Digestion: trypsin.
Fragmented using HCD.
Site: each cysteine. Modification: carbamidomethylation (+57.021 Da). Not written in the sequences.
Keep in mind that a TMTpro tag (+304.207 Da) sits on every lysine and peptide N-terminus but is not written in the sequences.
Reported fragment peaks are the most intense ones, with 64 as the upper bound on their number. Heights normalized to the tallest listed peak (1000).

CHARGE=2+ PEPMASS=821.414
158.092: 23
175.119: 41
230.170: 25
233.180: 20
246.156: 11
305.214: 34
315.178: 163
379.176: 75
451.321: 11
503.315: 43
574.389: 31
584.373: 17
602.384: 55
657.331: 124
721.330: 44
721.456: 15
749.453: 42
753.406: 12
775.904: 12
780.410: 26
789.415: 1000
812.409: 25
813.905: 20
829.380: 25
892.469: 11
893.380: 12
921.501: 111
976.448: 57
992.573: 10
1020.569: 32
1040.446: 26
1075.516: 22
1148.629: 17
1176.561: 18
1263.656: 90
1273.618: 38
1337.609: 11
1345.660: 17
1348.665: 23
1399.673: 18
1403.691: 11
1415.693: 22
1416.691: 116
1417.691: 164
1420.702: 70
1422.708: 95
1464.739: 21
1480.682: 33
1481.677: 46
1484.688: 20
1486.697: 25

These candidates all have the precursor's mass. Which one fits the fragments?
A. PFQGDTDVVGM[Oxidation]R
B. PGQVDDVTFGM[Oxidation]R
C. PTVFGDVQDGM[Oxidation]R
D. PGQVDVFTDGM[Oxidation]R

Answer: C, PTVFGDVQDGM[Oxidation]R.

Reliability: very strong, 99%
Assignments:
175.119: y1
379.176: y3
721.330: y6
893.380: y8
1040.446: y9
503.315: b2
602.384: b3
749.453: b4
921.501: b6
1020.569: b7
1148.629: b8
1263.656: b9
158.092: y1-NH3
315.178: y3-CH4SO
657.331: y6-CH4SO
829.380: y8-CH4SO
976.448: y9-CH4SO
1075.516: y10-CH4SO
1176.561: y11-CH4SO
584.373: b3-H2O
574.389: a3
721.456: a4
992.573: a7
789.415: precursor-CH4SO++
812.409: precursor-H2O++
305.214: whole tag